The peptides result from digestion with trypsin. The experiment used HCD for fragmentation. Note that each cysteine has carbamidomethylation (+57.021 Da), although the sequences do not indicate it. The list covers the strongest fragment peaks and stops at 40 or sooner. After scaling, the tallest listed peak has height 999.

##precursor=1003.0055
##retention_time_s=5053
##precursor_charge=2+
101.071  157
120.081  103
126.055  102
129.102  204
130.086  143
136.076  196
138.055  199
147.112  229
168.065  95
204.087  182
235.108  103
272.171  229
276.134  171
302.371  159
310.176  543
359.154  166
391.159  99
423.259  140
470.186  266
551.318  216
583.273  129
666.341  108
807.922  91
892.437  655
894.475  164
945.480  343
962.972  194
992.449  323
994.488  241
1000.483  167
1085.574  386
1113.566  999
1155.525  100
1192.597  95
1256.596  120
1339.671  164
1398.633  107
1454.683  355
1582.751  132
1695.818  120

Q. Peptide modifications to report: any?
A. No modification to report.

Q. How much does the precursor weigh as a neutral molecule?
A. Neutral mass = 2 × (m/z − 1.00728) = 2003.996 Da.

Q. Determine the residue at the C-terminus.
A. Lysine [K].

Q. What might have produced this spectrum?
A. DFQPVREQIPEDQLYK
ID confidence: 0.99

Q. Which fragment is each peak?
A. 147.112 [y1], 310.176 [y2], 423.259 [y3], 551.318 [y4], 666.341 [y5], 892.437 [y7], 807.922 [y13(2+)], 945.480 [y15(2+)], 391.159 [b3], 1000.483 [b8], 1113.566 [b9], 1339.671 [b11], 1454.683 [b12], 1582.751 [b13], 1695.818 [b14], 129.102 [y1-H2O], 130.086 [y1-NH3], 1192.597 [b10-H2O], 235.108 [a2], 1085.574 [a9], 994.488 [prec-NH3(2+)], 276.134 [internal FQ], 470.186 [internal PEDQ], 583.273 [internal PEDQL], 101.071 [imm. Q], 120.081 [imm. F], 136.076 [imm. Y]

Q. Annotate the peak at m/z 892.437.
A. m/z: 892.437 | Ion: y7 | Description: the last 7 residues (PEDQLYK), charge 1+

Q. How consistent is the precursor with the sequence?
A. Error +0.6 ppm vs. calculated m/z 1003.0049.

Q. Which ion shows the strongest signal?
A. The ion at m/z 1113.566 is b9, corresponding to the first 9 residues (DFQPVREQI), charge 1+.